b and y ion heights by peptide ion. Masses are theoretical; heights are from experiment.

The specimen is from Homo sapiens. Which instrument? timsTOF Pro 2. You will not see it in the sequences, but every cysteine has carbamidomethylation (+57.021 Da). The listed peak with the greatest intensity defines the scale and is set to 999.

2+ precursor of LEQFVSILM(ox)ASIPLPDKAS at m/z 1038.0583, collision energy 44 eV
243.134	282	b2
305.182	240	y3
371.193	264	b3
517.262	562	y5
518.261	999	b4
617.329	258	b5
630.346	273	y6
704.361	109	b6
727.398	707	y7
817.445	173	b7
840.483	121	y8
927.515	185	y9
930.529	319	b8
998.552	276	y10
1077.565	109	b9
1145.587	252	y11
1148.602	234	b10
1235.634	164	b11
1258.671	346	y12
1348.718	279	b12
1371.755	67	y13
1458.787	152	y14
1558.855	398	b14

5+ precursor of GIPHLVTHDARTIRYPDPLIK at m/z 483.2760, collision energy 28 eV
260.197	381	y2
268.166	319	b3
373.281	210	y3
470.334	999	y4
485.759	360	b9(2+)
599.328	993	b11(2+)
608.358	71	y10(2+)
649.852	263	b12(2+)
682.413	216	y6
721.928	313	y12(2+)
784.444	145	b14(2+)
847.970	340	y14(2+)
898.494	464	y15(2+)
914.502	106	b16(2+)
948.029	263	y16(2+)
1004.571	287	y17(2+)
1215.710	195	y10

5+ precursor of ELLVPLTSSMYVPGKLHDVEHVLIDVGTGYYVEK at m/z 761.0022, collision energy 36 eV
243.134	792	b2
356.218	510	b3
379.690	523	y6(2+)
455.286	593	b4
538.287	351	y4
701.350	861	y5
758.372	586	y6
808.442	999	b15(2+)
859.420	427	y7
910.975	386	y16(2+)
916.441	413	y8
1015.509	310	y9
1130.536	248	y10
1234.639	503	b11
1234.645	379	y22(2+)
1243.620	303	y11
1356.705	400	y12

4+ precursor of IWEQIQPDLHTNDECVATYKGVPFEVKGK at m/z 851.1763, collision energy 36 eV
300.171	869	b2
402.734	961	y7(2+)
429.213	755	b3
431.298	739	y4
557.272	938	b4
670.356	694	b5
681.346	259	b11(2+)
798.414	496	b6
804.461	435	y7
906.472	762	y16(2+)
940.418	999	b15(2+)
960.551	473	y9
1010.494	503	b8
1071.530	671	y19(2+)
1196.602	381	y21(2+)
1423.794	69	y13
1487.242	579	y26(2+)

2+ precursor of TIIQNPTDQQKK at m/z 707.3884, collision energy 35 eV
328.223	235	b3
403.266	517	y3
456.282	505	b4
531.325	586	y4
570.325	999	b5
646.352	316	y5
747.400	258	y6
768.425	609	b7
844.452	689	y7
883.452	327	b8
958.495	649	y8
1086.554	459	y9
1199.638	276	y10
1267.664	729	b11